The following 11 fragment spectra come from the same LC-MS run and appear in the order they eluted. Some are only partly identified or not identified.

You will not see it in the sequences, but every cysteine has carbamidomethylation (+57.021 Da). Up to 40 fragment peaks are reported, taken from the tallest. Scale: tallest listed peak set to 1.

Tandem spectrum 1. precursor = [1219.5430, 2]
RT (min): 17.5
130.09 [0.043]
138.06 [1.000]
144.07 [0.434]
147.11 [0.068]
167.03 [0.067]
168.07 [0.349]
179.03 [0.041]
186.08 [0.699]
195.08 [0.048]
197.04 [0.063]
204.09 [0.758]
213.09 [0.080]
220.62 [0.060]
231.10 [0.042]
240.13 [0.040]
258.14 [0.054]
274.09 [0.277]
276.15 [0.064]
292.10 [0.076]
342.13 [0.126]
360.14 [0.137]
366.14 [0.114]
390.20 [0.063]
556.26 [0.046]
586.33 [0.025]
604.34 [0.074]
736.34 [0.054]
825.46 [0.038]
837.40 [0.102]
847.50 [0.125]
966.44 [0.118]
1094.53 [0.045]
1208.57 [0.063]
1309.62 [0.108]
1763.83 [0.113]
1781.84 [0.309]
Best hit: ETEITNKETSTSANEK plus O-linked sugar of composition HexNAc1Hex1NeuAc1 (+656.228 Da), site not determined
Confidence: 90%
Assigned peaks: y1-NH3 (130.09); HexNAc fragment oxonium (138.06); HexNAc fragment oxonium (144.07); y1 (147.11); HexNAc-2H2O oxonium (168.07); HexNAc-H2O oxonium (186.08); HexNAc oxonium (204.09); b2-H2O (213.09); b2 (231.10); y2-H2O (258.14); NeuAc-H2O oxonium (274.09); y2 (276.15); NeuAc oxonium (292.10); b3-H2O (342.13); b3 (360.14); HexHexNAc oxonium (366.14); y3 (390.20); b5-H2O (556.26); y7 (736.34); y8 (837.40); y9 (966.44); y10 (1094.53); y11 (1208.57); y12 (1309.62); Y0 (1781.84)

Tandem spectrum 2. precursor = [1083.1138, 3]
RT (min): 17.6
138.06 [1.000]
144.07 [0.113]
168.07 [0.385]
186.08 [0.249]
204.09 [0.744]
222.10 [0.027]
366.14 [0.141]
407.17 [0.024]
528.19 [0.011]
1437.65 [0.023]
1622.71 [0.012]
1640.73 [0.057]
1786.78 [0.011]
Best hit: none found

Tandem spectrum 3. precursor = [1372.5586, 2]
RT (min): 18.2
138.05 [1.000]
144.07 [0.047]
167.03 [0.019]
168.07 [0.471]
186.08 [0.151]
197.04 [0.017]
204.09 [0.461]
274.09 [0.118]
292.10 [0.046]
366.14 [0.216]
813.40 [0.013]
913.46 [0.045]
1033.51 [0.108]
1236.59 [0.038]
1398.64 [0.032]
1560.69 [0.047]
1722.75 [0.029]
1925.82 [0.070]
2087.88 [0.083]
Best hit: unassigned

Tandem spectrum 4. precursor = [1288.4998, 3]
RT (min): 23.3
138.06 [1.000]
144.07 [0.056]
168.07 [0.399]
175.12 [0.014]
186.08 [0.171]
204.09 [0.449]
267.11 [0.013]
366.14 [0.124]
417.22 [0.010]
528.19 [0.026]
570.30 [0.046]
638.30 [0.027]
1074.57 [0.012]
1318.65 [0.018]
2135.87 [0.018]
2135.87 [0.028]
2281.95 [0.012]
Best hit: HEEGHMLN[+1930.6923]CTCFGQGR
Confidence: 90%
Assigned peaks: HexNAc fragment oxonium (138.06); HexNAc fragment oxonium (144.07); HexNAc-2H2O oxonium (168.07); y1 (175.12); HexNAc-H2O oxonium (186.08); HexNAc oxonium (204.09); b2 (267.11); HexHexNAc oxonium (366.14); y4 (417.22); Hex2HexNAc oxonium (528.19); Y1 (2135.87); Y1+Fuc (2281.95)

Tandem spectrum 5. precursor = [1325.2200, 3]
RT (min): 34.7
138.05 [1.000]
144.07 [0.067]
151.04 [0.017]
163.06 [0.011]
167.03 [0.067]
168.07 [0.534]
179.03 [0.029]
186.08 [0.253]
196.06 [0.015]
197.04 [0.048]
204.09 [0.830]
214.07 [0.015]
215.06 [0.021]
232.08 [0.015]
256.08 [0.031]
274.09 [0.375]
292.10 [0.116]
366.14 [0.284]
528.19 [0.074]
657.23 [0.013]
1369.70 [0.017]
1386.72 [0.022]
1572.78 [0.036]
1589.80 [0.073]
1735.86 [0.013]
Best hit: none found

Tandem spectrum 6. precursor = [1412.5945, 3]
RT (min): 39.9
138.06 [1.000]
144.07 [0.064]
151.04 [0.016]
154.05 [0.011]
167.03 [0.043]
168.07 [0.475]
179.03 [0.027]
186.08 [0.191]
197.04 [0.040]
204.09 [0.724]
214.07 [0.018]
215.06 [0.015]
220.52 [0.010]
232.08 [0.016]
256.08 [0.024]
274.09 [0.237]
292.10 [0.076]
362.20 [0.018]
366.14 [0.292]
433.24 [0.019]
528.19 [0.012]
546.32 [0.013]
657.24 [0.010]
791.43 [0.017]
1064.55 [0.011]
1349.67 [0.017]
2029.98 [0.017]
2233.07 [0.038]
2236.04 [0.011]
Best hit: VKDFN[+2204.7724]CTTSSVSSALANTK via the M+1 peak
Confidence: 90%
Assigned peaks: HexNAc fragment oxonium (138.06); HexNAc fragment oxonium (144.07); HexNAc-2H2O oxonium (168.07); HexNAc-H2O oxonium (186.08); HexNAc oxonium (204.09); NeuAc-H2O oxonium (274.09); NeuAc oxonium (292.10); y3 (362.20); HexHexNAc oxonium (366.14); y4 (433.24); Hex2HexNAc oxonium (528.19); y5 (546.32); HexHexNAcNeuAc oxonium (657.24); y8 (791.43); y11 (1064.55); Y0 (2029.98); Y1 (2233.07)

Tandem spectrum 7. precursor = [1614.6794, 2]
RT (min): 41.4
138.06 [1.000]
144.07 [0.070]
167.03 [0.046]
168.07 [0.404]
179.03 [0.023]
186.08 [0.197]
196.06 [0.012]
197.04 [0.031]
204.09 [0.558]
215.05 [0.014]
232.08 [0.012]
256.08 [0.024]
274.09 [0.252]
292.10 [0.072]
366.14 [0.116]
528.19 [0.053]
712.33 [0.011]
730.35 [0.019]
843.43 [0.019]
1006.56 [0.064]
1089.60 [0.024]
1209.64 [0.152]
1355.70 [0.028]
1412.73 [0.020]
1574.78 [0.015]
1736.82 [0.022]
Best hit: no confident match

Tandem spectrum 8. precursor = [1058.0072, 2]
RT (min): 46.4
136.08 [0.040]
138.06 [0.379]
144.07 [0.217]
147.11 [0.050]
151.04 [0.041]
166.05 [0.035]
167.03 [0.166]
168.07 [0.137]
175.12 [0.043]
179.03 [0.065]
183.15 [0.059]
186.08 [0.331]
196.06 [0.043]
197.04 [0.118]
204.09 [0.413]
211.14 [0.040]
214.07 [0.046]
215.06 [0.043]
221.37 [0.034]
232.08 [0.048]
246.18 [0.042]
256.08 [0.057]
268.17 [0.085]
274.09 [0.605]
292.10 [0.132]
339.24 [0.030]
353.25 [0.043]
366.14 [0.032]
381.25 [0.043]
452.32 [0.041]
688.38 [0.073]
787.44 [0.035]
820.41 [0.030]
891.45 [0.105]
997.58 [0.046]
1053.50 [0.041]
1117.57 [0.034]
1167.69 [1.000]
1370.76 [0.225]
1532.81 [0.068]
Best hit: LGPLVAQAAT[+947.3230]AR
Confidence: 90%
Assigned peaks: HexNAc fragment oxonium (138.06); HexNAc fragment oxonium (144.07); HexNAc-2H2O oxonium (168.07); y1 (175.12); int(PL-CO) (183.15); HexNAc-H2O oxonium (186.08); HexNAc oxonium (204.09); int(PL) (211.14); b3 (268.17); NeuAc-H2O oxonium (274.09); NeuAc oxonium (292.10); a4 (353.25); HexHexNAc oxonium (366.14); b4 (381.25); y7 (688.38); y8 (787.44); y10 (997.58); Y0 (1167.69); Y1 (1370.76)

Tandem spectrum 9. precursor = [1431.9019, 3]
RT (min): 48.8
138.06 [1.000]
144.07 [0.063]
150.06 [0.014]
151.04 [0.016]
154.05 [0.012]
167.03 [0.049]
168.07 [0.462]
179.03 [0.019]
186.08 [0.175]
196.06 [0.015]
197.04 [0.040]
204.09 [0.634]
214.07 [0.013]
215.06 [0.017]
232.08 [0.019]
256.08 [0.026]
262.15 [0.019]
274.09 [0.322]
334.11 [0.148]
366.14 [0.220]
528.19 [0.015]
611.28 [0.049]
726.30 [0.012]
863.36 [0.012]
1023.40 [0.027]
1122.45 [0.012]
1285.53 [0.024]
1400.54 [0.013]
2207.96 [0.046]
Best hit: unknown

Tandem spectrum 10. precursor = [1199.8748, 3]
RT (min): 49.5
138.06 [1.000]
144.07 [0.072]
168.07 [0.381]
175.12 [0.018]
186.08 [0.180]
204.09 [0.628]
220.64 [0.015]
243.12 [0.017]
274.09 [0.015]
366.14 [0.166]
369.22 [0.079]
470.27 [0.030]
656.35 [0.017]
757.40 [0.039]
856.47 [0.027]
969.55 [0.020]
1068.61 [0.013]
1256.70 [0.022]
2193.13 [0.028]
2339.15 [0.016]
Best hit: no peptide assigned

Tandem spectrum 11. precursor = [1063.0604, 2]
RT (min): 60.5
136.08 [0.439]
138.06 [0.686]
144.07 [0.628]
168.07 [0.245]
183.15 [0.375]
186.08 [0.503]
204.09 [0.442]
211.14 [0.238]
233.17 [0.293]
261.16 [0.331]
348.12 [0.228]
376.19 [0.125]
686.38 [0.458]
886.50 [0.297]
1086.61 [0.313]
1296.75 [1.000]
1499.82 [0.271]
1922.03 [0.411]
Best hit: unidentified

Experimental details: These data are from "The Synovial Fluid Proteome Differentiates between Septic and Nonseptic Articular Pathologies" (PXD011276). In terms of species, the sample is from Equus caballus. The study profiles the equine synovial fluid proteome to find protein markers that separate septic from non-septic joint disease, and osteoarthritis from osteochondrosis. Synovial fluid from clinically diagnosed horses and from healthy abattoir joints was compared by label-free quantitative proteomics. The runs here cover the healthy, osteoarthritis and osteochondrosis groups. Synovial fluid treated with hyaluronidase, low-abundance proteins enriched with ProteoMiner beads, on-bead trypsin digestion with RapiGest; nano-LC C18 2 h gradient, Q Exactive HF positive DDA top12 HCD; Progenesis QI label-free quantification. The sample: material: synovial fluid; health: osteochondrosis; extract: ProteoMiner low-abundance protein enrichment, on-bead tryptic digest. For digestion, trypsin was used.